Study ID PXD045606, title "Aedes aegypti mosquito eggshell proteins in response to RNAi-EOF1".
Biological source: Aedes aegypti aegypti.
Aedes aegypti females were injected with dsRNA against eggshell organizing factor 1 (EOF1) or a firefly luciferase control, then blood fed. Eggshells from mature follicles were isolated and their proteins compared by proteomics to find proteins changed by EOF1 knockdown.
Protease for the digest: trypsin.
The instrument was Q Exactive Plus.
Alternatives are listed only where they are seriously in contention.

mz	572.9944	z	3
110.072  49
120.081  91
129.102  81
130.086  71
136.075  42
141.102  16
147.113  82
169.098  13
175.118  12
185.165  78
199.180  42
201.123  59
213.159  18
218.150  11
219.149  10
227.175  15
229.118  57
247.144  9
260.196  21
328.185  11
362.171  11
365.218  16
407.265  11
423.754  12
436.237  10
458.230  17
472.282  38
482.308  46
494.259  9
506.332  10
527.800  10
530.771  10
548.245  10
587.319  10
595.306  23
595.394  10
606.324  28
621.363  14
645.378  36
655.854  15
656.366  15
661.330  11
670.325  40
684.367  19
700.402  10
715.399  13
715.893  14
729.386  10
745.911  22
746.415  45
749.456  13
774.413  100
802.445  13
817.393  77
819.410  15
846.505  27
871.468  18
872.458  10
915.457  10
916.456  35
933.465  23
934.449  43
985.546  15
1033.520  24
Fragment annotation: 147.113 -> y1 +K, 260.196 -> y2 +I, 407.265 -> y3 +F, 506.332 -> y4 +V, 621.363 -> y5 +D, 749.456 -> y6 +K, 846.505 -> y7 +P, 423.754 -> y7++, 472.282 -> y8++ +P, 745.911 -> y12++, 802.445 -> y13++ +L, 227.175 -> b2 +LL, 645.378 -> b5 +FRD, 774.413 -> b6 +E, 871.468 -> b7 +P, 436.237 -> b7++, 606.324 -> b10++ +PKD, 655.854 -> b11++ +V, 729.386 -> b12++ +F, 129.102 -> y1-H2O, 130.086 -> y1-NH3, 527.800 -> y9-H2O++, 199.180 -> a2, 746.415 -> a6, 219.149 -> int. VF-CO, 247.144 -> int. VF, 362.171 -> int. DVF, 548.245 -> int. FRDE, 587.319 -> int. PKDVF, 684.367 -> int. PPKDVF, 700.402 -> int. PKDVFI, 120.081 -> F immonium
Hits:
* LLFRDEPPKDVFIK (99%)
Elemental formula: C82H129N19O21; Calculated mass: 1715.9610 Da; Bonds covered: 11 of 13; Neutral mass: 1715.961 Da; Order not shown by the fragments: F3-D5